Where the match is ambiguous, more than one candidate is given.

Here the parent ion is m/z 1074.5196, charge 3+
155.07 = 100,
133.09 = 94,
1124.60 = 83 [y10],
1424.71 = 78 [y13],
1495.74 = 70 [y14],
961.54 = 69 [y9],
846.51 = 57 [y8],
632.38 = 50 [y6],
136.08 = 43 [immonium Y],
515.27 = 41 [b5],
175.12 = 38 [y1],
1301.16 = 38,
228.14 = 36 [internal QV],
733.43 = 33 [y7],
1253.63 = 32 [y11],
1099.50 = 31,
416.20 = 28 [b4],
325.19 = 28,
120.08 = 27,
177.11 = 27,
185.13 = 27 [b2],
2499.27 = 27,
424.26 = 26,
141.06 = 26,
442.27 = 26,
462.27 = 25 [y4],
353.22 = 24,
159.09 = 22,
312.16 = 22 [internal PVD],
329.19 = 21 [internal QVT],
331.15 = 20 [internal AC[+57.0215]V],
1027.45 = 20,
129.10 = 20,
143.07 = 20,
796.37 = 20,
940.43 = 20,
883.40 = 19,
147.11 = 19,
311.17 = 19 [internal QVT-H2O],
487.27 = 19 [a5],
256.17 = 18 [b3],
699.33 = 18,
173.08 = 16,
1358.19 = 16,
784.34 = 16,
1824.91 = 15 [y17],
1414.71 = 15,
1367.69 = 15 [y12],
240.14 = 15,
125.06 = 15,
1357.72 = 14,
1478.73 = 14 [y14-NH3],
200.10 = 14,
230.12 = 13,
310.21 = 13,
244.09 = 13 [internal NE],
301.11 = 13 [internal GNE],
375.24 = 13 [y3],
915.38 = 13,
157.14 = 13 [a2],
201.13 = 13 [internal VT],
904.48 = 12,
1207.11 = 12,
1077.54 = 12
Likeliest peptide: ALAC[+57.0215]VPSPVDC[+57.0215]QVTDLAGNEYDLTGLSTVR
Probability correct: 99%
Modifications: carbamidomethylation on C4 and carbamidomethylation on C11
Molecular formula: C136H221N37O49S2
Share of listed intensity explained: 53%
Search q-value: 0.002
From protein: Cation-independent mannose-6-phosphate receptor (IGF2R, P11717)
Position in protein: 1074-1103
Specificity: one end was not made by the enzyme

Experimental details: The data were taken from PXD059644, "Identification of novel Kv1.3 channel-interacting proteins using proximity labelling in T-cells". Organism: Homo sapiens. Proximity-labelling proteomics to find proteins interacting with the Kv1.3 potassium channel in Jurkat T cells. TurboID was fused to the N or C terminus of Kv1.3, or to a C-terminal fusion lacking the PDZ-binding motif, and stably expressed. Biotinylated proteins (streptavidin pull-down) and whole-cell proteomes were compared with untransduced control cells (n=3 per group). Sample conditions: strain: Jurkat clone E6-1; material: cells; medium: RPMI-1640 with 10% FBS. The enzyme used for digestion was trypsin. Run on Q Exactive. Charge deconvolution was applied to those fragments whose charge was readable.